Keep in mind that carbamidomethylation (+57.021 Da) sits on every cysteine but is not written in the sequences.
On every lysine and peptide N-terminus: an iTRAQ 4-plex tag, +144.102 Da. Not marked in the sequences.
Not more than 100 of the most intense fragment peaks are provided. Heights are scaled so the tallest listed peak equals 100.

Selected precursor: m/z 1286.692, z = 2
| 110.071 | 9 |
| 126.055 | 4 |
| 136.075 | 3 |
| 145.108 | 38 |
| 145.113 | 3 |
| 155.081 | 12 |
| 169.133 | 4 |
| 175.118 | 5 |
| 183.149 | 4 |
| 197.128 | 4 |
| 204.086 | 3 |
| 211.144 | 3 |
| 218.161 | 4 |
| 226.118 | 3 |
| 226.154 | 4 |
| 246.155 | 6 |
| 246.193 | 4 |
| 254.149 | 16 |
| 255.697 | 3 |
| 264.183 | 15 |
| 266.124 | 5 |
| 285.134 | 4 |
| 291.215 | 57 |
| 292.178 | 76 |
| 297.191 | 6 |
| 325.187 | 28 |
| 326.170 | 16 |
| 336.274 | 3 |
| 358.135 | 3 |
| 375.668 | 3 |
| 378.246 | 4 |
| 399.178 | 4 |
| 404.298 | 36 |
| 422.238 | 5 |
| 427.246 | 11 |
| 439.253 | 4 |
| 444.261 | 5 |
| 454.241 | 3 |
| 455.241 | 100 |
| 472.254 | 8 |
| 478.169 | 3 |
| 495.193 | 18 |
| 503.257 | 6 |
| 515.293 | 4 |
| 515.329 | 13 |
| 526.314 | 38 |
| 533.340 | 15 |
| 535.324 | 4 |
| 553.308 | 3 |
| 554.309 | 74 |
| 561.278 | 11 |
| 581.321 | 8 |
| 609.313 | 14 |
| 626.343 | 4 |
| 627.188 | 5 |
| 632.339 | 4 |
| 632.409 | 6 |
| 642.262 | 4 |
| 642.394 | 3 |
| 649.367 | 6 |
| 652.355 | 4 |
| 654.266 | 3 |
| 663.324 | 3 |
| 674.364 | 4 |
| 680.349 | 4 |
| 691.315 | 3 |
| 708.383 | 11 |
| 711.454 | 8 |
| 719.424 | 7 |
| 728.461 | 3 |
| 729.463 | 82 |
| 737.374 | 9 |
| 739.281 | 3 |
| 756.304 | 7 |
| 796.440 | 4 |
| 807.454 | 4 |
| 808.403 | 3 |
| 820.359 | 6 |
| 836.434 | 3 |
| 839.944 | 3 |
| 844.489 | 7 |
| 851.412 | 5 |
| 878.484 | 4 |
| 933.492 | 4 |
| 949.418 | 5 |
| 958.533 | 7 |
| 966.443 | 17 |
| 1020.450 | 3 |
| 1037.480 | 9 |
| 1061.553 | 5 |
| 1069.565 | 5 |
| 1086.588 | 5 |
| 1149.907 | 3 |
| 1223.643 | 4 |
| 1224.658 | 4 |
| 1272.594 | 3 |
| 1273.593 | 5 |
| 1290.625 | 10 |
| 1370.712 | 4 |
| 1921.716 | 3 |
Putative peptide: FYVPGVAPINFHQNDPVEIK - 99%
Chemical formula: C116[13C]6H182N28[15N]2O31
Theoretical neutral mass: 2571.3729 Da
Bond coverage: 16 of 19
Protein match: Transmembrane 9 superfamily member 4 (Tm9sf4, Q8BH24)
Position in protein: 24-43
Peptide ends: one end was not made by the enzyme
Fragment ions:
291.215,y1+
404.298,y2+
533.340,y3+
632.409,y4+
729.463,y5+
844.489,y6+
958.533,y7+
1086.588,y8+
1223.643,y9+
1370.712,y10+
292.178,b1+
455.241,b2+
554.309,b3+
708.383,b5+
807.454,b6+
878.484,b7+
515.329,y3-H2O+
711.454,y5-H2O+
1069.565,y8-NH3+
264.183,a1+
427.246,a2+
526.314,a3+
155.081,internal PG
169.133,internal VP-CO
183.149,internal PI-CO
197.128,internal VP
211.144,internal PI
254.149,internal VPG
266.124,internal HQ
285.134,internal FH
325.187,internal PIN
326.170,internal PVE
358.135,internal QND
399.178,internal NFH
422.238,internal PGVAP
439.253,internal PVEI
472.254,internal PINF
495.193,internal HQND
535.324,internal PGVAPI
609.313,internal PINFH
737.374,internal PINFHQ
110.071,Imm-H
136.075,Imm-Y
145.108,whole tag

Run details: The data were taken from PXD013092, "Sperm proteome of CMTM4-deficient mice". Biological source: Mus musculus. Conditions of this sample: material: sperm; itraq mix: Cmtm4 knockout and wild type. Enzyme: trypsin. The instrument was Q Exactive.